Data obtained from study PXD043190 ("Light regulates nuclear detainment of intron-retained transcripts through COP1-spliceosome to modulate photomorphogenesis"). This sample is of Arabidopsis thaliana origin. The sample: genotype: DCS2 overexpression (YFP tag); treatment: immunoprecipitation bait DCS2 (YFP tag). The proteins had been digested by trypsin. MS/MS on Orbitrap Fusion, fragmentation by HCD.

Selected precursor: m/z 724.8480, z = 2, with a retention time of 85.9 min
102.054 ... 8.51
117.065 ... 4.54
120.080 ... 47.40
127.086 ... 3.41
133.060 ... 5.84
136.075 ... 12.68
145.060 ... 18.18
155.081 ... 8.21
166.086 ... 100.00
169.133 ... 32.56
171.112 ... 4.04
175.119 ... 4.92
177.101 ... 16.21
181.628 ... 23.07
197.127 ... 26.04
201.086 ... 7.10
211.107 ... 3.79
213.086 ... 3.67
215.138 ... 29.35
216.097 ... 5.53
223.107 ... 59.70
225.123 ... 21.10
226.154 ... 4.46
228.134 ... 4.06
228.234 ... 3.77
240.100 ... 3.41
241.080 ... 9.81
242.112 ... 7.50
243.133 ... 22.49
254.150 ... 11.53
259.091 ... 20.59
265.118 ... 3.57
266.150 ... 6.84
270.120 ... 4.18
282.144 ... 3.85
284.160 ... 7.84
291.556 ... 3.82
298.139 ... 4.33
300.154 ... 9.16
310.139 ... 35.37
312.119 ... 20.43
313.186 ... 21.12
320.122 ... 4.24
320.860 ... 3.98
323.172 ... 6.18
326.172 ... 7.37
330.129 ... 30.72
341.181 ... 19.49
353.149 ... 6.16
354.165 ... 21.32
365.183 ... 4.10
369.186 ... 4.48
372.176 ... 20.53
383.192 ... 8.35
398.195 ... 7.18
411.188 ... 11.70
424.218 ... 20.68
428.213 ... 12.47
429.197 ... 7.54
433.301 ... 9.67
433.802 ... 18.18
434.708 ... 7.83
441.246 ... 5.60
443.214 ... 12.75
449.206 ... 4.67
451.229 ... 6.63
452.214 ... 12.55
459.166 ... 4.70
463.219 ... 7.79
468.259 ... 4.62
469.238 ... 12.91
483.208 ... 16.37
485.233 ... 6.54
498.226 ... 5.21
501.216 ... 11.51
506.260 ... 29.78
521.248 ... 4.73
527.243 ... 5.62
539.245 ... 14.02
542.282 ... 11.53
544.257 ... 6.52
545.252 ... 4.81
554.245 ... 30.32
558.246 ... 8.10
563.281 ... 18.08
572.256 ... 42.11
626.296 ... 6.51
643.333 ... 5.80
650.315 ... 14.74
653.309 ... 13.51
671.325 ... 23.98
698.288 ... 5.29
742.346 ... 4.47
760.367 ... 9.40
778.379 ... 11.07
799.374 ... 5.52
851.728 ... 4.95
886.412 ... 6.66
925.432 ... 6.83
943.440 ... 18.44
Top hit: ELEEAVQSGPVSGF
Reliability: 99%
PTMs: none | Elemental formula: C63H97N15O24 | Calculated monoisotopic mass: 1447.6831 Da | Precursor error: -1.1 ppm | Intensity explained: 71% | Backbone bonds with an ion: 11 of 13 | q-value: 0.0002 | Precursor neutral mass: 1447.681 Da
Fragment annotation:
- 102.05: a1+
- 117.07: int SG-CO
- 120.08: imm F
- 127.09: int GP-CO
- 145.06: int SG
- 155.08: int GP
- 166.09: y1+
- 169.13: int PV-CO
- 171.11: int AV
- 197.13: int PV
- 201.09: int EA
- 215.14: a2+
- 216.10: int QS
- 223.11: y2+
- 225.12: b2-H2O+
- 228.13: int VQ
- 241.08: int EE-H2O
- 242.11: int SGP
- 243.13: b2+
- 254.15: int GPV
- 259.09: int EE
- 266.15: int PVS-H2O
- 282.14: int EAV-H2O
- 284.16: int PVS
- 300.15: int EAV
- 310.14: y3+
- 312.12: int EEA-H2O
- 330.13: int EEA
- 341.18: int SGPV
- 354.17: b3-H2O+
- 372.18: b3+
- 428.21: int EAVQ
- 429.20: int EEAV
- 443.21: int LEEA
- 483.21: b4-H2O+
- 501.22: b4+
- 506.26: y5+
- 544.26: a5+
- 554.25: b5-H2O+
- 563.28: y6+
- 572.26: b5+
- 643.33: a6+
- 650.32: y7+
- 653.31: b6-H2O+
- 671.33: b6+
- 760.37: y8-H2O+
- 778.38: y8+
- 799.37: b7+
- 886.41: b8+
- 925.43: b9-H2O+
- 943.44: b9+